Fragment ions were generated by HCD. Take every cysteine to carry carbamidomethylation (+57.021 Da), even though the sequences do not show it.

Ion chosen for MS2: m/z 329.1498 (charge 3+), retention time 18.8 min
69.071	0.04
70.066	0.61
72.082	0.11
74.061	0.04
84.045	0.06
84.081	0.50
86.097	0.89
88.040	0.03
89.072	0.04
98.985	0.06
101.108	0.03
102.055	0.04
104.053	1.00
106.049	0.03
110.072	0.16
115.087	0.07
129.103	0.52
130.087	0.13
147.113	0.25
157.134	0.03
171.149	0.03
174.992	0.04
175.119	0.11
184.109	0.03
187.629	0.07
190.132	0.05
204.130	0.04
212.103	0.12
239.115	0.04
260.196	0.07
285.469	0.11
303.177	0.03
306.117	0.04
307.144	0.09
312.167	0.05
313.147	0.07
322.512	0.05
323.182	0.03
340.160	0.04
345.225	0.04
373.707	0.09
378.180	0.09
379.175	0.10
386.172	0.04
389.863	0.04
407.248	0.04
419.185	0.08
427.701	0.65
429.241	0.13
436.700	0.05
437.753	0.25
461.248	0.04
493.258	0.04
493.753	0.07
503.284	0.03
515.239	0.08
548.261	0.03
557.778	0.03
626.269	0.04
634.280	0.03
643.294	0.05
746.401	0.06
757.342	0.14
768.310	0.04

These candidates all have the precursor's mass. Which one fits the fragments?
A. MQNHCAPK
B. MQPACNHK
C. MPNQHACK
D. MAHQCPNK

Chosen: C (MPNQHACK). Tally of matched b and y ions: 3 for A, 3 for B, 9 for C and 3 for D.

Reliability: firm, 99%
Annotation: immonium P at 70.066, y1++ at 74.061, immonium Q-NH3 at 84.045, immonium K-NH3 at 84.081, immonium K at 101.108, immonium M at 104.053, immonium H at 110.072, y1-H2O at 129.103, y1-NH3 at 130.087, y1 at 147.113, int. PN-CO at 184.109, int. PN at 212.103, y7+++ at 285.469, y2 at 307.144, int. PNQ at 340.160, y3 at 378.180, y6++ at 379.175, y7-NH3++ at 419.185, y7++ at 427.701, y4 at 515.239, int. PNQHA at 548.261, y5-NH3 at 626.269, y5 at 643.294, y6 at 757.342